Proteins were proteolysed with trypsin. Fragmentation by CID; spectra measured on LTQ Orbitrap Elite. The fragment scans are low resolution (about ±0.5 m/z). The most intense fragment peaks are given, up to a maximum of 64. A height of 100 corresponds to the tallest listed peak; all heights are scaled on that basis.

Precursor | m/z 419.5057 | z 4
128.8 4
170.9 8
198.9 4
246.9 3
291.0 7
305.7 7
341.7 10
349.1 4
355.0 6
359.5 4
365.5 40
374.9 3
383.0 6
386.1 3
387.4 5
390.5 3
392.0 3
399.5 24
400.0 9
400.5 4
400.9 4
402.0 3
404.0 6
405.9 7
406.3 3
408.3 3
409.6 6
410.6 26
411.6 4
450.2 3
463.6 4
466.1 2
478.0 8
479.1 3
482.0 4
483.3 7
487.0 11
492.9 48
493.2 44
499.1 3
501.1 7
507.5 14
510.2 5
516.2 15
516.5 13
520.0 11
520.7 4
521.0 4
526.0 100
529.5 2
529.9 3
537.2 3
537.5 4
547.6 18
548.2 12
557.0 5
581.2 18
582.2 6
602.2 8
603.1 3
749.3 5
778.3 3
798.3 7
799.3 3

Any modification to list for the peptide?
Negative.

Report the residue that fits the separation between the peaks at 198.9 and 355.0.
Delta = 156.1; match: arginine (R) (residue mass 156.1).

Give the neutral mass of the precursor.
The expression (m/z − 1.00728) × 4 evaluates to 1673.994 Da.

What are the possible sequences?
VVRPEPAKPVTTRPK
Confidence: 99%
Also possible: -

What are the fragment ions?
400.0 y3 | 501.1 y4 | 602.2 y5 | 798.3 y7 | 399.5 y7++ | 463.6 y8++ | 547.6 y10++ | 365.5 y10+++ | 492.9 y13+++ | 526.0 y14+++ | 198.9 b2 | 355.0 b3 | 581.2 b5 | 749.3 b7 | 537.2 b10++ | 582.2 b5 13C | 603.1 y5 13C | 799.3 y7 13C